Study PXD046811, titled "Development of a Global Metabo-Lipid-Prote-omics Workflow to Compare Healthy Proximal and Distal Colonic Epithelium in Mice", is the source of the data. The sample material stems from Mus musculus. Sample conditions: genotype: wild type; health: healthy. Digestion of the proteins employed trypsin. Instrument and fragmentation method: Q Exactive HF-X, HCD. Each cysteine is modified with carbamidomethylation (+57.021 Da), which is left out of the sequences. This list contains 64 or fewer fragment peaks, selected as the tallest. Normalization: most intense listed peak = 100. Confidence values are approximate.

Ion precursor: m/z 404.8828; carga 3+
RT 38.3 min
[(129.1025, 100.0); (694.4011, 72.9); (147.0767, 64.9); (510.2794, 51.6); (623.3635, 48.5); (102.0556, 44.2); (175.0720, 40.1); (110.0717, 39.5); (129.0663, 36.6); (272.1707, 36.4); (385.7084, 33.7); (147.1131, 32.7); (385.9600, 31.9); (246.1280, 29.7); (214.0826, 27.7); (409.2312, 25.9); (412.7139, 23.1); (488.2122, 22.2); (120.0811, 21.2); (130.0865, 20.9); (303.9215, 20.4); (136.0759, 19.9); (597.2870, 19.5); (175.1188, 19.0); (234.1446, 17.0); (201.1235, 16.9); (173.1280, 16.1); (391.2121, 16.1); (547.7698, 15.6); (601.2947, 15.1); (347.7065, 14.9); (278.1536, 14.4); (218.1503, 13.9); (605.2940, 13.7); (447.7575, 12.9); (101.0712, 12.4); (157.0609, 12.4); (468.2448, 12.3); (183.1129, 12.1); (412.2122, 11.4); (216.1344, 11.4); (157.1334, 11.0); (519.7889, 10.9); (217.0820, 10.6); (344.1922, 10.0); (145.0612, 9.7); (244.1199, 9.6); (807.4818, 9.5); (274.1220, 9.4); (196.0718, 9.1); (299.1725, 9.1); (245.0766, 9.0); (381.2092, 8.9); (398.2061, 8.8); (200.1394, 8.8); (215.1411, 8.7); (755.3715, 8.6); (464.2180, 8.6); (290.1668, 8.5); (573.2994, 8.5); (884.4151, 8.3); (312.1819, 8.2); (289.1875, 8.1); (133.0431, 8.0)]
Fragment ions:
y1 +R: 175.1188
y2 +P: 272.1707
y3 +H: 409.2312
y4 +T: 510.2794
y5 +L: 623.3635
y5^2: 312.1819
y6 +A: 694.4011
y6^2: 347.7065
y7 +L: 807.4818
y8^2 +S: 447.7575
y10^2 +GS: 519.7889
b2 +SS: 175.0720
b2-H2O: 157.0609
b3-H2O: 214.0826
a2: 147.0767
immonium H: 110.0717
Candidates, best first: {"SSGSSLALTHPR": "99%"}
PTMs: none
Formula: C50H85N17O18
Calculated mass: 1211.6258 Da
Explained intensity: 37%
Cleavages seen: 9 of 11
Protein match: Isoform 2 of Glucose-6-phosphate exchanger SLC37A2 (Slc37a2, Q9WU81-2)
Protein's organism: Mus musculus
Residues the ladder does not order: G3-S4